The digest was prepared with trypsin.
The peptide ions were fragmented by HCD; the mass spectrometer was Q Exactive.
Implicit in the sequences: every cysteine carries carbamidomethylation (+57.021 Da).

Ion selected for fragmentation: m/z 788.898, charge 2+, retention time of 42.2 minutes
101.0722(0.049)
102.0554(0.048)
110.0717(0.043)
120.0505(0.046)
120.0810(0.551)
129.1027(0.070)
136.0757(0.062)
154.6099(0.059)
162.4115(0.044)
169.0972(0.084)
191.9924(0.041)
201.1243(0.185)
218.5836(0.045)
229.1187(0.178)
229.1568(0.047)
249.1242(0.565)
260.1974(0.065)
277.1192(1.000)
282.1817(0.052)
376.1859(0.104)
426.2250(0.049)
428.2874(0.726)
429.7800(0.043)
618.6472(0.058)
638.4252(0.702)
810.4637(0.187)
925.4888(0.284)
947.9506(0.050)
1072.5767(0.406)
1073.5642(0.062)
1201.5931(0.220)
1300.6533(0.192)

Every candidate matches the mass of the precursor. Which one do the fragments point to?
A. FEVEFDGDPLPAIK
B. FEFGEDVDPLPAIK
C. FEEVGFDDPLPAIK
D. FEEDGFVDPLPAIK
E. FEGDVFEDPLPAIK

Choice A, FEVEFDGDPLPAIK.

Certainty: very high, 99%
Matched peaks: 277.1192 [b2], 428.2874 [y4], 638.4252 [y6], 249.1242 [a2], 120.0810 [immonium F], 1072.5767 [y10], 925.4888 [y9], 1201.5931 [y11], 1300.6533 [y12], 810.4637 [y8], 201.1243 [internal EV-CO], 229.1187 [internal EV], 376.1859 [b3], 169.0972 [internal PA], 129.1027 [y1-H2O], 260.1974 [y2], 282.1817 [internal LPA], 102.0554 [immonium E]